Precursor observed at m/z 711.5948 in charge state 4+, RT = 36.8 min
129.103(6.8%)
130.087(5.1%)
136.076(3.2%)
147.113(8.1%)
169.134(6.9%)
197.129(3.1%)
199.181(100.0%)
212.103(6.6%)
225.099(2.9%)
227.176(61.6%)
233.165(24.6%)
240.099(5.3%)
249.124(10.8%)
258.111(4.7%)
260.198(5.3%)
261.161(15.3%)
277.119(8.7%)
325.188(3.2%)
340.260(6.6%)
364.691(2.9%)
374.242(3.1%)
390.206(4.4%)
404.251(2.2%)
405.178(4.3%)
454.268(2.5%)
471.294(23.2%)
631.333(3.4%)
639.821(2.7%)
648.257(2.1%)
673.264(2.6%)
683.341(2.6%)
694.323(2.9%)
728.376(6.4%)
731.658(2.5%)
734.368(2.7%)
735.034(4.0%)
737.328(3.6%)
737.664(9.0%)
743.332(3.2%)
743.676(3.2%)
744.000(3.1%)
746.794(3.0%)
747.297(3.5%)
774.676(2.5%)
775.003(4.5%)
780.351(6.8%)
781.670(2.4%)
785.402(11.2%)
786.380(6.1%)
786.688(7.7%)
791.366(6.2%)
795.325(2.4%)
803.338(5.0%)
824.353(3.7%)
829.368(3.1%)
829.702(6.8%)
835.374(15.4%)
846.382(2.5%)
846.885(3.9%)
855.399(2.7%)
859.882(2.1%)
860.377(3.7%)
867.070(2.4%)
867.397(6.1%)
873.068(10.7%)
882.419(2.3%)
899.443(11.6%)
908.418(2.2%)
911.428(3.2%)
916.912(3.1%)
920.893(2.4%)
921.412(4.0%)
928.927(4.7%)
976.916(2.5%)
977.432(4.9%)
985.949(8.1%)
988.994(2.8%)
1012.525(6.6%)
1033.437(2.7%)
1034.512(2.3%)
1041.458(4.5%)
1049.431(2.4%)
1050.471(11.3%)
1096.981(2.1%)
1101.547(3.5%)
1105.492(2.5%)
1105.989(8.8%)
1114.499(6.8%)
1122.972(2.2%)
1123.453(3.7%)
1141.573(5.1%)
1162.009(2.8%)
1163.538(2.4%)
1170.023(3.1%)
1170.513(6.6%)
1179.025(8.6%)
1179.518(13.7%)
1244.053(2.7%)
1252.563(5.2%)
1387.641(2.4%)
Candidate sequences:
1. IIIFEQENFQGHSHELNGPC[Carbamidomethyl]PNLK with a sodium ion in place of a proton (+21.982 Da); the site is not settled (good, 90%)
Species: Homo sapiens
Ions assigned: 199.18 = a_2; 227.18 = b_2; 233.17 = IF-28 internal; 471.29 = y_4; 835.37 = y_21(3+); 261.16 = IF internal; 1179.52 = y_20(2+)+i; 899.44 = y_8; 1050.47 = y_18(2+); 785.40 = y_7; 249.12 = FE-28 internal; 873.07 = y_22(3+); 1105.99 = y_19-17(2+); 277.12 = FE internal; 1179.03 = y_20(2+); 985.95 = y_17(2+); 147.11 = y_1; 129.10 = y_1-18; 1114.50 = y_19(2+); 1012.53 = y_9; 340.26 = b_3; 212.10 = PN internal; 1170.51 = y_20-17(2+); 728.38 = y_6; 791.37 = y_14(2+); 260.20 = y_2; 240.10 = EQ-18 internal; 1252.56 = y_21(2+); 130.09 = y_1-17; 977.43 = y_17-17(2+); 928.93 = y_16(2+); 258.11 = EQ internal; 1041.46 = y_18-18(2+); 390.21 = IFE internal; 405.18 = FEQ internal; 846.89 = y_15-17(2+); 743.33 = y_19(3+); 325.19 = PNL internal; 374.24 = y_3; 1170.02 = y_20-18(2+); 364.69 = y_6(2+); 694.32 = y_12(2+); 225.10 = HS internal; 1244.05 = y_21-17(2+); 855.40 = y_15(2+); 454.27 = y_4-17; 846.38 = y_15-18(2+); 1105.49 = y_19-18(2+); 1387.64 = y_12; 1163.54 = y_10; 882.42 = y_8-17

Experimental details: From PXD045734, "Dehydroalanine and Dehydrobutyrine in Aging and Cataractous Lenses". Sample from Homo sapiens. Sample conditions: material: lens fiber cells; extract: urea-insoluble fraction. enzyme=trypsin. Tandem mass spectra were obtained on Q Exactive by means of HCD fragmentation.